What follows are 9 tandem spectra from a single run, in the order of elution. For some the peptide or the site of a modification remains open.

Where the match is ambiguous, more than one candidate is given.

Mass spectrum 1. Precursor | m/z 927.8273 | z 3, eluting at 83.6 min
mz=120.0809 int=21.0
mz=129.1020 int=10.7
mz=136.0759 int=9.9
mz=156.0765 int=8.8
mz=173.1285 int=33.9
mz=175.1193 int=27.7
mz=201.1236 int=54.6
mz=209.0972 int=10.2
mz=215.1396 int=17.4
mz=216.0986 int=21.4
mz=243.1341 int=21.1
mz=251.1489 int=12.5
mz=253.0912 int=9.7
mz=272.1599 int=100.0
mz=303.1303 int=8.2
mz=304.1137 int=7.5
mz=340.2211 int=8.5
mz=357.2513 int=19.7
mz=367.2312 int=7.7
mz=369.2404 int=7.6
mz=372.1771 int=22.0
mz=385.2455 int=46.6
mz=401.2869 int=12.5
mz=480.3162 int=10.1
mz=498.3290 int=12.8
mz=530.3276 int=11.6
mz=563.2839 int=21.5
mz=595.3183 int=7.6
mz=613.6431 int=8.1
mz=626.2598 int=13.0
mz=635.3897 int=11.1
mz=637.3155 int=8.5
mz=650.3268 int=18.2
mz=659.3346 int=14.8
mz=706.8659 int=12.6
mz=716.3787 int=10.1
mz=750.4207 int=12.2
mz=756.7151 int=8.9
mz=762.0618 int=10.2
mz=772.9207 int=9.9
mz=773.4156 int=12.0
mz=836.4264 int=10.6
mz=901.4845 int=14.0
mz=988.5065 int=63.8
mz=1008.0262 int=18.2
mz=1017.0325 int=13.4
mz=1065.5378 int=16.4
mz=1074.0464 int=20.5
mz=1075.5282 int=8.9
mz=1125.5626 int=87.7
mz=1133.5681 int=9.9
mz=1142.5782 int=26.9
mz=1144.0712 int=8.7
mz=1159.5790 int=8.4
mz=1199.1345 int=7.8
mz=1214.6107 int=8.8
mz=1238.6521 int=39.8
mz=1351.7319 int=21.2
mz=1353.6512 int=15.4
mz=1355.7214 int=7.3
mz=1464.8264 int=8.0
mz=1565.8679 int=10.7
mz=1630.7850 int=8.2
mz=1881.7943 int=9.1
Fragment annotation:
a2: 173.1285
y1: 175.1193
b2: 201.1236
internal TL: 215.1396
internal SQ: 216.0986
internal EI: 243.1341
internal LH: 251.1489
internal HN[Deamidated]: 253.0912
b3: 272.1599
a4: 357.2513
b4-H2O: 367.2312
internal EEI: 372.1771
b4: 385.2455
y3: 401.2869
b5-H2O: 480.3162
b5: 498.3290
y4: 530.3276
y9++: 563.2839
b6: 635.3897
b13-H2O++: 650.3268
b13++: 659.3346
b14-H2O++: 706.8659
b7: 750.4207
y6: 773.4156
y7: 901.4845
y8: 988.5065
y18-NH3++: 1008.0262
y19-NH3++: 1065.5378
y19++: 1074.0464
y9: 1125.5626
y20-H2O++: 1133.5681
y20++: 1142.5782
y10: 1238.6521
y11: 1351.7319
y12: 1464.8264
y13: 1565.8679
Proposed peptide: SLALLHN[Deamidated]QGSGHTLIIHSQNEEIIR
Estimated confidence: fairly high
Other possibilities: SLALLHNQ[Deamidated]GSGHTLIIHSQNEEIIR (very low)
The peaks do not settle the modification site.
Calculated mass: 2780.4569 Da
Precursor neutral mass: 2780.460 Da
Residues whose order the peaks leave open: S1-L2, Q8-H12, N20-E21

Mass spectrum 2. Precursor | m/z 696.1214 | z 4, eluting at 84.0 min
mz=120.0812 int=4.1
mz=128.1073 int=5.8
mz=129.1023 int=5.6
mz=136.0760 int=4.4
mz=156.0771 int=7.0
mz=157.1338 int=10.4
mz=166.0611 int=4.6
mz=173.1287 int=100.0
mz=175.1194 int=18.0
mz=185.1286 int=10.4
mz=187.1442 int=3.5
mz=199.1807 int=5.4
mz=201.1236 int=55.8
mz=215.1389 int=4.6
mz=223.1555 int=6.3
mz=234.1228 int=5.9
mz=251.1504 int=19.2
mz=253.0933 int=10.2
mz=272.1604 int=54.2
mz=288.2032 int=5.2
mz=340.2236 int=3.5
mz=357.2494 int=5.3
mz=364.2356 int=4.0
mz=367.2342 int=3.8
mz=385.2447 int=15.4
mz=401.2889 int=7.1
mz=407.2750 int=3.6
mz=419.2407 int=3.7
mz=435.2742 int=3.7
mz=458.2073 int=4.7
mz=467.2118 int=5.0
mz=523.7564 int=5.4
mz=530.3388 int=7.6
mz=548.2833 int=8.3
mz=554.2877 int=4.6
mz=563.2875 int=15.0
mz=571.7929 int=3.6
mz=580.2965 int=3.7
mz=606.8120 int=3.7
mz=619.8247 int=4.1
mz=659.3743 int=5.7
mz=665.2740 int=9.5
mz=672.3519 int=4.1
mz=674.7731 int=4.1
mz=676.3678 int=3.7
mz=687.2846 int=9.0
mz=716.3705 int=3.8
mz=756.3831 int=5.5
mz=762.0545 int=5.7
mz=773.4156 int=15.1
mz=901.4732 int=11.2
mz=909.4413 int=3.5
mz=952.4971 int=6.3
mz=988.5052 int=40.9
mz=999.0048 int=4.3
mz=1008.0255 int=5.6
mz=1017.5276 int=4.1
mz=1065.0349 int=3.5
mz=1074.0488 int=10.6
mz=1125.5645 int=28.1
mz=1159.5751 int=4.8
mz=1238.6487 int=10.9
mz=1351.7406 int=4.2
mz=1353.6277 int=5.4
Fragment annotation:
internal LA-CO: 157.1338
a2: 173.1287
y1: 175.1194
internal LA: 185.1286
internal TL-CO: 187.1442
b2: 201.1236
internal TL: 215.1389
internal LH-CO: 223.1555
internal LH: 251.1504
internal HN[Deamidated]: 253.0933
b3: 272.1604
y2: 288.2032
a4: 357.2494
internal LLH: 364.2356
b4-H2O: 367.2342
b4: 385.2447
y3: 401.2889
internal ALLH: 435.2742
y9-H2O++: 554.2877
y9++: 563.2875
y10++: 619.8247
y5: 659.3743
y11++: 676.3678
y19+++: 716.3705
y6-NH3: 756.3831
y20+++: 762.0545
y6: 773.4156
y7: 901.4732
y17++: 952.4971
y8: 988.5052
y18-NH3++: 1008.0255
y19-H2O++: 1065.0349
y19++: 1074.0488
y9: 1125.5645
y10: 1238.6487
y11: 1351.7406
Proposed peptide: SLALLHN[Deamidated]QGSGHTLIIHSQNEEIIR
Estimated confidence: medium
Other possibilities: SLALLHNQ[Deamidated]GSGHTLIIHSQNEEIIR (very low)
The peaks do not settle the modification site.
Precursor neutral mass: 2780.456 Da

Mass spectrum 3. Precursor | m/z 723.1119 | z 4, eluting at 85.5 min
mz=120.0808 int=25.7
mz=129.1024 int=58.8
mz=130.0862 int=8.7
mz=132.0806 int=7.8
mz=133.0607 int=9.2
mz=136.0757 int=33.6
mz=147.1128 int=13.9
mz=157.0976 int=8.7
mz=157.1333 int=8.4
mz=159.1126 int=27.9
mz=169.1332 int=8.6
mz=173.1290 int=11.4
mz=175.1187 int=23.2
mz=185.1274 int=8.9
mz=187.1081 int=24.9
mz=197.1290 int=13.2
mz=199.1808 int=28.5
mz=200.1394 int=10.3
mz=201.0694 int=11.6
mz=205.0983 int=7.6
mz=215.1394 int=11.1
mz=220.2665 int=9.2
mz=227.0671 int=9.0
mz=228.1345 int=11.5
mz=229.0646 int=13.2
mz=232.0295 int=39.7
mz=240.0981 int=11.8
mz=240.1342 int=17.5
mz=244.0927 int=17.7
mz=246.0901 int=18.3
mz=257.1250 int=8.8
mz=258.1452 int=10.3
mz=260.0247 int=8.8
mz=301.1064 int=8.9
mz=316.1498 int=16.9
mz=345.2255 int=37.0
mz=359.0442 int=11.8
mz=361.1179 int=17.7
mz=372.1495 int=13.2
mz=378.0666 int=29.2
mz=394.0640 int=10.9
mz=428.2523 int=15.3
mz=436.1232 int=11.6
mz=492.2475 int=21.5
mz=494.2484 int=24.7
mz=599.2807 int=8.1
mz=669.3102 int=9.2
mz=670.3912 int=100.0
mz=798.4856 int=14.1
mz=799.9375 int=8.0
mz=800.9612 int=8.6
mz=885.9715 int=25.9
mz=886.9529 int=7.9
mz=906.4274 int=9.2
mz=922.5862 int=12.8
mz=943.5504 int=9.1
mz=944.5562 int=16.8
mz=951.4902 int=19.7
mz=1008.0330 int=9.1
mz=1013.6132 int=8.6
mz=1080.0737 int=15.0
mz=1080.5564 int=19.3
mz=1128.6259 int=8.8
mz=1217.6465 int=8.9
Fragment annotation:
y1: 175.1187
b2-NH3: 229.0646
internal LGS-H2O: 240.1342
b2: 246.0901
internal LGS: 258.1452
y3: 345.2255
b3: 361.1179
internal DQQ: 372.1495
y6: 670.3912
y7: 798.4856
y14++: 799.9375
y16++: 885.9715
y17++: 951.4902
y18++: 1008.0330
y9: 1013.6132
y20++: 1080.0737
y10: 1128.6259
Proposed peptide: MNDQQLGSLMGDIKDNDSKKPIDVAR selected as M+1
Estimated confidence: high
Calculated mass: 2887.4168 Da
Precursor neutral mass: 2888.418 Da (M+1 peak)
Residues whose order the peaks leave open: M1-N2, Q4-L6, G7-S8, G11-D12, I13-N16, S18-K19, P21-D23, V24-A25

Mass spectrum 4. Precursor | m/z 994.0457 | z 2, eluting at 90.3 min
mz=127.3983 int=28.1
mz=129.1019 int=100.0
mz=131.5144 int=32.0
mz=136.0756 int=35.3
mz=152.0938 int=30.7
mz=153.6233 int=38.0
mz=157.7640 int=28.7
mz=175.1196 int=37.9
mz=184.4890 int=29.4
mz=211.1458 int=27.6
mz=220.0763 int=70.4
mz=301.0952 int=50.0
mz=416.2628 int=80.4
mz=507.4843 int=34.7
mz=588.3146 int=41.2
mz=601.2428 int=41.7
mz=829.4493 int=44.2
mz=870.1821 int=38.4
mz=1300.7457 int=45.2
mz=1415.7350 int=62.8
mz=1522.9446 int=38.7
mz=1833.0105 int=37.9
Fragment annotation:
y1: 175.1196
y4: 416.2628
y6: 588.3146
y8: 829.4493
y13: 1300.7457
y14: 1415.7350
Proposed peptide: KIETVDSGTIIQIGDGIAR selected as M+1
Estimated confidence: fairly high
Calculated mass: 1985.0793 Da
Precursor neutral mass: 1986.077 Da (M+1 peak)
Residues whose order the peaks leave open: K1-V5, S7-I11, Q12-I13, G14-D15, G16-A18

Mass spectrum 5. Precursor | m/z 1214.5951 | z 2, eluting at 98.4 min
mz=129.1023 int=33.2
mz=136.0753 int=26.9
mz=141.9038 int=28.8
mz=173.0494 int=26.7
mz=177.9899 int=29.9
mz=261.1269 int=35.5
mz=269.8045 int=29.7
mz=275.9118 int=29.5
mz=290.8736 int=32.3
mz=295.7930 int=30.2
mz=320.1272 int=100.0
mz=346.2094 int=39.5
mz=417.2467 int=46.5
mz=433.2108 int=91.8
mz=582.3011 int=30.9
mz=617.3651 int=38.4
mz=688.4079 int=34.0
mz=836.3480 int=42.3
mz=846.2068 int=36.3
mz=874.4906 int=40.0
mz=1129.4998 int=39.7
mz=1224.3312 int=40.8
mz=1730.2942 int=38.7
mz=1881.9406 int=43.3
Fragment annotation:
y1-H2O: 129.1023
imm. Y: 136.0753
internal M[Oxidation]L: 261.1269
b3: 320.1272
y3: 346.2094
y4: 417.2467
b4: 433.2108
y6: 617.3651
y7: 688.4079
y9: 874.4906
Proposed peptide: TAM[Oxidation]LVN[Deamidated]GQDGYADSLSVASIAAQK selected as M+1
Estimated confidence: low
Other possibilities: TAM[Oxidation]LVNGQDGYADSLSVASIAAQK selected as M+2 (very low)
Either deamidation, or the instrument picked a heavier isotope.
Precursor neutral mass: 2427.176 Da (M+1 peak)

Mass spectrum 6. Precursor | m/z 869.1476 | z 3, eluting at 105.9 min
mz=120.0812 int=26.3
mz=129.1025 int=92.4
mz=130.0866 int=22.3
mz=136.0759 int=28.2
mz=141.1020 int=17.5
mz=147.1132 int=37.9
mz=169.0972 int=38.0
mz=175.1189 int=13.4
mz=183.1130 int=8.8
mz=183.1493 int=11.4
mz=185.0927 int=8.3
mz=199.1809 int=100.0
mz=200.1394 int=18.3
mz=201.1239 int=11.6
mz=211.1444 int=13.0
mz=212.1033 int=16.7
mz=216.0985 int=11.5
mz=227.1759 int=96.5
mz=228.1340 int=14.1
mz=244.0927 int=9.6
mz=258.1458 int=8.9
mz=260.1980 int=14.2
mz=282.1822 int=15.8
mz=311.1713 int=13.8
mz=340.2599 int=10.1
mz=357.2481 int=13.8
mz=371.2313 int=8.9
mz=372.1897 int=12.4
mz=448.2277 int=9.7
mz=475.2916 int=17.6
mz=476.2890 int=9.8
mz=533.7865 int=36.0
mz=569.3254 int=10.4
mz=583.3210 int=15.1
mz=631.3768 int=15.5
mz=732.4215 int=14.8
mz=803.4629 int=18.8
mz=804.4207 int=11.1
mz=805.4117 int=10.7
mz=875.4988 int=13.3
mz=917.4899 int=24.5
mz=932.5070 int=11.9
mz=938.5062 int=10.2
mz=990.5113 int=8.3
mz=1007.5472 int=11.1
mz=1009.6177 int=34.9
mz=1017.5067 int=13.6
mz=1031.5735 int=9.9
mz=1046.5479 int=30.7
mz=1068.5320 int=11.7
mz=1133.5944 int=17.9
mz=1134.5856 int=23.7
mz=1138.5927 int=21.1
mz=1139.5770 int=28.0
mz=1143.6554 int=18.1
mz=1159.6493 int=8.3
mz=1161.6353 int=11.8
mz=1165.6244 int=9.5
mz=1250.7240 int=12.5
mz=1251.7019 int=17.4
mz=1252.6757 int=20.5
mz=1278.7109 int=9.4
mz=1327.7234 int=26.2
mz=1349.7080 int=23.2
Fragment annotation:
y1-H2O: 129.1025
y1-NH3: 130.0866
internal PA-CO: 141.1020
y1: 147.1132
internal PA: 169.0972
internal LP-CO: 183.1493
a2: 199.1809
internal QV-CO: 200.1394
internal LP: 211.1444
internal PN: 212.1033
internal SQ: 216.0985
b2: 227.1759
internal QV: 228.1340
internal NE: 244.0927
internal TGV: 258.1458
y2: 260.1980
internal IPA: 282.1822
internal PNV: 311.1713
b3: 340.2599
y3-NH3: 371.2313
internal GVSQ: 372.1897
internal PNVH: 448.2277
y4: 475.2916
b9++: 533.7865
b10++: 583.3210
y6: 631.3768
y7: 732.4215
y8: 803.4629
y9: 932.5070
b8: 938.5062
b19-H2O++: 1007.5472
y10: 1046.5479
y21++: 1133.5944
b10: 1165.6244
a11: 1250.7240
b11: 1278.7109
y13: 1327.7234
Proposed peptide: LLLPNVHEQVIPAINEATGVSQLK and a sodium ion in place of a proton (+21.982 Da), position not fixed by the fragments
Estimated confidence: fairly high
Precursor neutral mass: 2604.421 Da

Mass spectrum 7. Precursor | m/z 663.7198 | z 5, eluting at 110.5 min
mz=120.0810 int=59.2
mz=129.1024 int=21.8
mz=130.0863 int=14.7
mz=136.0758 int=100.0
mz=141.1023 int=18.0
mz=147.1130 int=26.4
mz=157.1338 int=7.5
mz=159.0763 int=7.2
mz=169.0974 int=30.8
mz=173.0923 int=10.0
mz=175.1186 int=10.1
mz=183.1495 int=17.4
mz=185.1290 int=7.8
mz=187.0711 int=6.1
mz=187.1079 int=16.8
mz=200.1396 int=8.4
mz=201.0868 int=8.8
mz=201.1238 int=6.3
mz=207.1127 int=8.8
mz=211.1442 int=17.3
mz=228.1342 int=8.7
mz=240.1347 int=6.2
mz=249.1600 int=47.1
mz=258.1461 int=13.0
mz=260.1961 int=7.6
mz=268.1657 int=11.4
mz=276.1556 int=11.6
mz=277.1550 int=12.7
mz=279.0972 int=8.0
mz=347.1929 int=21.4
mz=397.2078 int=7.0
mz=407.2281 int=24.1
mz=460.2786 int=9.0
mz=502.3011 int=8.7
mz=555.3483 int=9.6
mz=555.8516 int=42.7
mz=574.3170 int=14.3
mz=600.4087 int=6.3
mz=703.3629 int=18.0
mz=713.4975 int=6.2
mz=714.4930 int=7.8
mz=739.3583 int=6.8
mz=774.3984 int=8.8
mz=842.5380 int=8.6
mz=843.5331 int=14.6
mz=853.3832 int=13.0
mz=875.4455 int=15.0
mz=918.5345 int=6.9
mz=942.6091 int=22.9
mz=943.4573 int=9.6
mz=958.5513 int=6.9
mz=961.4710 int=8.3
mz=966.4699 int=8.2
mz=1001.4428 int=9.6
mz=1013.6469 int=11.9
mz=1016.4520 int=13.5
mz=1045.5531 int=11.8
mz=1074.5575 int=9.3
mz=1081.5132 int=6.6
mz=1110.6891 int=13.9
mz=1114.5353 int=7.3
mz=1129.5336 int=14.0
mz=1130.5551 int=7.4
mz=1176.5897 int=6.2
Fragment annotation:
imm. F: 120.0810
y1-H2O: 129.1024
y1-NH3: 130.0863
imm. Y: 136.0758
y1: 147.1130
internal IA-CO: 157.1338
internal DA-CO: 159.0763
internal TA: 173.0923
internal IA: 185.1290
internal DA: 187.0711
internal NI-CO: 200.1396
internal AE: 201.0868
internal NI: 228.1342
a2: 249.1600
y2-H2O: 258.1461
y2: 276.1556
b2: 277.1550
internal YD: 279.0972
y3: 347.1929
y4: 460.2786
y5: 574.3170
y6: 703.3629
y7: 774.3984
y8: 875.4455
b9: 1016.4520
y10: 1045.5531
b10: 1129.5336
Proposed peptide: IYDAMLHDGLIDSFNNYHM[Oxidation]GITAENIAEK selected as M+3
Estimated confidence: medium
Precursor neutral mass: 3313.563 Da (M+3 peak)

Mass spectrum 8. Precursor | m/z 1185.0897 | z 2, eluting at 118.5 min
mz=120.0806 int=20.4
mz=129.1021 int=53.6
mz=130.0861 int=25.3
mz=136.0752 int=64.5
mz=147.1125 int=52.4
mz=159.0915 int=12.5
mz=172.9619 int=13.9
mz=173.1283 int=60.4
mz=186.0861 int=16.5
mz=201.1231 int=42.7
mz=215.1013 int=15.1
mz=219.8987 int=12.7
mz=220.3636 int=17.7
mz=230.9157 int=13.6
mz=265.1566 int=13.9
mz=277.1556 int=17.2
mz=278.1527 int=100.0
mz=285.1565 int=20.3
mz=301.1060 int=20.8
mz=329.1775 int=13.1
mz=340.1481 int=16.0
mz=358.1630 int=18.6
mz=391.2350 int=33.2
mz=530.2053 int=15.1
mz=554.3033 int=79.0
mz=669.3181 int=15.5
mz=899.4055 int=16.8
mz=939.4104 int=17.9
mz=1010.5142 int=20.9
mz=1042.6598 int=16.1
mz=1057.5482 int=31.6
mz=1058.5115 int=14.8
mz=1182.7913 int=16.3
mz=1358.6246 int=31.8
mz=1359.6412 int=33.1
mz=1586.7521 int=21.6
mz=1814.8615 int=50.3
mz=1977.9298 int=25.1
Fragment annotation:
y1-H2O: 129.1021
y1-NH3: 130.0861
imm. Y: 136.0752
y1: 147.1125
a2: 173.1283
b2: 201.1231
internal DV: 215.1013
internal YI: 277.1556
y2: 278.1527
internal ELD-H2O: 340.1481
internal ELD: 358.1630
y3: 391.2350
y4: 554.3033
y5: 669.3181
y8: 1010.5142
b9: 1057.5482
b12: 1358.6246
b14: 1586.7521
b16: 1814.8615
b17: 1977.9298
Proposed peptide: TVLDTLREEGEDVELDYIMK selected as M+1
Estimated confidence: fairly high
Calculated mass: 2367.1516 Da
Precursor neutral mass: 2368.165 Da (M+1 peak)
Residues whose order the peaks leave open: T1-V2, L3-E9, G10-D12, V13-E14

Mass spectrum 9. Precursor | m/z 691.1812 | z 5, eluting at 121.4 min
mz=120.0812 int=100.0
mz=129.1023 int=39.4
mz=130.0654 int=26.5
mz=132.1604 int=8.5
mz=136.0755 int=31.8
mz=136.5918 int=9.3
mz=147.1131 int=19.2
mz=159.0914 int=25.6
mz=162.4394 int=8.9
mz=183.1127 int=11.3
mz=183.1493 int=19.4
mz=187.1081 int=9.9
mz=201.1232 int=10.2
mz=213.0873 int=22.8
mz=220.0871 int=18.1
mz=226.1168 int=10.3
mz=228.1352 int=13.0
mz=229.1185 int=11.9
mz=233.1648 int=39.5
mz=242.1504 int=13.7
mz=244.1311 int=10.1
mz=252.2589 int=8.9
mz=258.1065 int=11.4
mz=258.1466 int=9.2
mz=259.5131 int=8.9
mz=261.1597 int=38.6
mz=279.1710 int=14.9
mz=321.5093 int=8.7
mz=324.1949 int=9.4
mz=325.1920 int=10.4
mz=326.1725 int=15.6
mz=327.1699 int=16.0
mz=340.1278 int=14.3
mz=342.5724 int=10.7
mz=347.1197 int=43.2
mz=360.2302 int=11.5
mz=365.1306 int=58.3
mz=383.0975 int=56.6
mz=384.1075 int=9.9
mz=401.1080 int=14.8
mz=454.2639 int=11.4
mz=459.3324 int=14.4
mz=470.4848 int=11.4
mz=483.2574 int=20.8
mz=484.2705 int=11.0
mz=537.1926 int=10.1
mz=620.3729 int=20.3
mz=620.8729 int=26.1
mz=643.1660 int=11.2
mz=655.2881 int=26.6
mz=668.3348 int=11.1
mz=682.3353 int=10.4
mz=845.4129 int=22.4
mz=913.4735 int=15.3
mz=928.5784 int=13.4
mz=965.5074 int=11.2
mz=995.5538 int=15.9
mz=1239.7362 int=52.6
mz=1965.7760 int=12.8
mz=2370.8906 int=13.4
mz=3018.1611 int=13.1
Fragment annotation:
imm. F: 120.0812
y1-H2O: 129.1023
y1: 147.1131
imm. W: 159.0914
a2: 233.1648
b2: 261.1597
internal PID: 326.1725
b3: 360.2302
internal PIDK: 454.2639
y4: 459.3324
y11++: 620.3729
y11++ isotope: 620.8729
b7: 845.4129
y8: 928.5784
y11: 1239.7362
Proposed peptide: LFVEQNNIPIDKIEWIQMPDVEQVLALKK selected as M+1
Estimated confidence: fairly high
Calculated mass: 3449.8632 Da
Precursor neutral mass: 3450.870 Da (M+1 peak)
Residues whose order the peaks leave open: L1-F2, E4-N7, I8-M18, P19-V21, E22-L25, A26-K28

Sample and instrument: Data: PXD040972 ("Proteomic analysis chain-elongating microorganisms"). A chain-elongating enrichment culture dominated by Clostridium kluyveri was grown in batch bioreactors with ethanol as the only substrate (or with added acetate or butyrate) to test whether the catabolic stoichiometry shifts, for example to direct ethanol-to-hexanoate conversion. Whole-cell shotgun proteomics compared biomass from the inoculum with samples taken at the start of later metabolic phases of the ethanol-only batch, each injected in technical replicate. Conditions of this sample: organism: Clostridium kluyveri-dominated enrichment culture; material: cell pellet; medium: mineral medium. Cleavage enzyme: trypsin. For these measurements the instrument was Q Exactive and fragmentation was done by HCD.